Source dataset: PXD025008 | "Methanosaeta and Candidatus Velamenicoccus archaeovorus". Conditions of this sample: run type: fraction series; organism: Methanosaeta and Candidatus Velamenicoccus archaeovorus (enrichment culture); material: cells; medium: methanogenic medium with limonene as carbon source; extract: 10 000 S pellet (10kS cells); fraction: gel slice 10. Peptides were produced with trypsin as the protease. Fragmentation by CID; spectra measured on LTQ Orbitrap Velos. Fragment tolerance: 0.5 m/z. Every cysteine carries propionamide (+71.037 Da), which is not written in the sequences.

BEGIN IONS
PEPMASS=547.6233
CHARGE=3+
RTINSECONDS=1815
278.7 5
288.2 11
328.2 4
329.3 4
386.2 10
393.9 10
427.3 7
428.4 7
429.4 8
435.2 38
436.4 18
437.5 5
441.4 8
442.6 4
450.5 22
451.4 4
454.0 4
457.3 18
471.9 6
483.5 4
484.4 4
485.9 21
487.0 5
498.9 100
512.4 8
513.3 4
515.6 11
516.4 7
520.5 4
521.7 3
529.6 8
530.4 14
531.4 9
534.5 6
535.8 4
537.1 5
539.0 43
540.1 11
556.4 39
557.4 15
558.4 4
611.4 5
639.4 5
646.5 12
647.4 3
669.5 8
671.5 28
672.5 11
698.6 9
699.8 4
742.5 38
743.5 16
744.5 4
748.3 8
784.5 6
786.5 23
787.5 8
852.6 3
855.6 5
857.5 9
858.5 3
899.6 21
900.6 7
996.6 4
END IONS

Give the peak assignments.
556.4 y5+, 278.7 y5++, 671.5 y6+ +D, 742.5 y7+ +A, 855.6 y8+ +I, 428.4 y8++, 786.5 b6+, 393.9 b6++, 899.6 b7+ +I, 450.5 b7++, 485.9 b8++ +A, 698.6 b12++, 748.3 b13++ +V, 639.4 b5-H2O+, 441.4 y4-H2O+ or b7-H2O++, 672.5 y6+ isotope, 743.5 y7+ isotope, 787.5 b6+ isotope, 900.6 b7+ isotope

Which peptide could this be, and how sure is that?
IEREEEIADPNVVK
Match probability: 0.99
Other contenders: none in contention

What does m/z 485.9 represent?
The peak at m/z 485.9 is b8++: the first 8 residues (IEREEEIA), charge 2+.